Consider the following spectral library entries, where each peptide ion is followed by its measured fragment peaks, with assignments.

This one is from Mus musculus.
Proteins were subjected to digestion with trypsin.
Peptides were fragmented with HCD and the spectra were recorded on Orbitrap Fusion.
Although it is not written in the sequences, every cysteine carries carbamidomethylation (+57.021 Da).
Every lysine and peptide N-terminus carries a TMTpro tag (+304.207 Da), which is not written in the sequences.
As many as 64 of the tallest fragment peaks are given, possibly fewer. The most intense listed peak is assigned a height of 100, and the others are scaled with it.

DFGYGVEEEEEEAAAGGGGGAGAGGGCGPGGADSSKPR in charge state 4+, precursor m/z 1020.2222
Mz=102.055, relInt=5, label=immonium E / Mz=173.498, relInt=100 / Mz=213.087, relInt=5 / Mz=230.170, relInt=4 / Mz=241.083, relInt=21, label=int EE-H2O /
Mz=259.093, relInt=37, label=int EE / Mz=272.173, relInt=9, label=y2 / Mz=352.115, relInt=5 / Mz=370.126, relInt=11, label=int EEE-H2O / Mz=388.136, relInt=18, label=int EEE /
Mz=420.243, relInt=11, label=b1 / Mz=451.325, relInt=5 / Mz=472.248, relInt=12 / Mz=476.604, relInt=7 / Mz=476.717, relInt=6 /
Mz=476.792, relInt=6 / Mz=476.824, relInt=4 / Mz=497.283, relInt=5, label=y6^2+ / Mz=517.179, relInt=7, label=int EEEE / Mz=536.769, relInt=7 /
Mz=567.312, relInt=6, label=b2 / Mz=601.290, relInt=6 / Mz=624.334, relInt=11, label=b3 / Mz=628.215, relInt=5 / Mz=638.354, relInt=5, label=y10^2+ /
Mz=646.223, relInt=7 / Mz=666.317, relInt=6 / Mz=666.869, relInt=5, label=y11^2+ / Mz=667.366, relInt=5, label=y11^2+ M+1 / Mz=730.832, relInt=5 /
Mz=746.880, relInt=6, label=y12^2+ / Mz=775.388, relInt=4, label=y13^2+ / Mz=787.397, relInt=22, label=b4 / Mz=795.356, relInt=7 / Mz=803.904, relInt=10, label=y14^2+ /
Mz=832.413, relInt=12, label=y15^2+ / Mz=832.914, relInt=21, label=y15^2+ M+1 / Mz=844.419, relInt=25, label=b5 / Mz=867.930, relInt=10, label=y16^2+ / Mz=872.945, relInt=5 /
Mz=878.544, relInt=19, label=y5 / Mz=896.443, relInt=18, label=y17^2+ / Mz=932.462, relInt=7 / Mz=943.487, relInt=43, label=b6 / Mz=960.470, relInt=5, label=y19^2+ /
Mz=960.977, relInt=7, label=y19^2+ M+1 / Mz=989.037, relInt=11 / Mz=989.484, relInt=10 / Mz=1017.494, relInt=5, label=y21^2+ / Mz=1018.000, relInt=12 /
Mz=1046.007, relInt=7, label=y22^2+ / Mz=1046.504, relInt=19 / Mz=1072.532, relInt=23, label=b7 / Mz=1074.520, relInt=20, label=y23^2+ / Mz=1075.016, relInt=35, label=y23^2+ M+1 /
Mz=1110.031, relInt=13, label=y24^2+ / Mz=1181.568, relInt=6 / Mz=1201.572, relInt=17, label=b8 / Mz=1275.705, relInt=5, label=y10 / Mz=1277.703, relInt=6 /
Mz=1330.612, relInt=16, label=b9 / Mz=1332.734, relInt=6, label=y11 / Mz=1459.661, relInt=8, label=b10 / Mz=1676.521, relInt=5
Probability: 99%